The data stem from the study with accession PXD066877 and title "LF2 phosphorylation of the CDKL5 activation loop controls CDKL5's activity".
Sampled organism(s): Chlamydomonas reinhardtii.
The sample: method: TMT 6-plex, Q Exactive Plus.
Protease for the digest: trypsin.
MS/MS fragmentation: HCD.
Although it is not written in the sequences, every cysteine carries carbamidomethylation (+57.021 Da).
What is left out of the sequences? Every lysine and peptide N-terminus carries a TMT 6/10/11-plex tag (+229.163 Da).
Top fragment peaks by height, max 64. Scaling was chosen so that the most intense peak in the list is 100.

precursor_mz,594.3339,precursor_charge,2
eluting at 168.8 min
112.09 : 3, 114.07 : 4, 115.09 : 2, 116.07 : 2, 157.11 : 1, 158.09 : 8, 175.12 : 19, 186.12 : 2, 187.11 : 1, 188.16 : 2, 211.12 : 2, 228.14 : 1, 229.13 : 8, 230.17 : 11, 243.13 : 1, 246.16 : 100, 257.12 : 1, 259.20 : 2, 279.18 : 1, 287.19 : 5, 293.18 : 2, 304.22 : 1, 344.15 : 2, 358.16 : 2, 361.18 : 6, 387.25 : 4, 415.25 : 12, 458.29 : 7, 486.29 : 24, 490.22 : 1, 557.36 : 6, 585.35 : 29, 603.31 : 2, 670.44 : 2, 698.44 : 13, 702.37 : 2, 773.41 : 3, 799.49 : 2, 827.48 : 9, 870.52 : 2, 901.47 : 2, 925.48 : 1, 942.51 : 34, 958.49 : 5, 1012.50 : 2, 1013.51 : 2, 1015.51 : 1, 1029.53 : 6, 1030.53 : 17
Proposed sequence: GQAVLEDAR (99%)
Elemental formula: C47[13C]4H87N14[15N]O17; Calculated mass: 1186.6509 Da; Bond coverage: 8 of 8; Protein's organism: Chlamydomonas reinhardtii; Order not shown by the fragments: none
Fragment matches:
| m/z | ion |
|---|---|
| 112.09 | imm. R-NH3 |
| 157.11 | y1-H2O |
| 158.09 | y1-NH3 |
| 175.12 | y1 |
| 228.14 | y2-H2O |
| 229.13 | y2-NH3 |
| 230.17 | intact tag |
| 243.13 | int LE |
| 246.16 | y2 |
| 259.20 | a1 |
| 287.19 | b1 |
| 344.15 | y3-NH3 |
| 358.16 | int LED |
| 361.18 | y3 |
| 387.25 | a2 |
| 415.25 | b2 |
| 458.29 | a3 |
| 486.29 | b3 |
| 490.22 | y4 |
| 557.36 | a4 |
| 585.35 | b4 |
| 603.31 | y5 |
| 670.44 | a5 |
| 698.44 | b5 |
| 702.37 | y6 |
| 773.41 | y7 |
| 799.49 | a6 |
| 827.48 | b6 |
| 901.47 | y8 |
| 925.48 | b7-NH3 |
| 942.51 | b7 |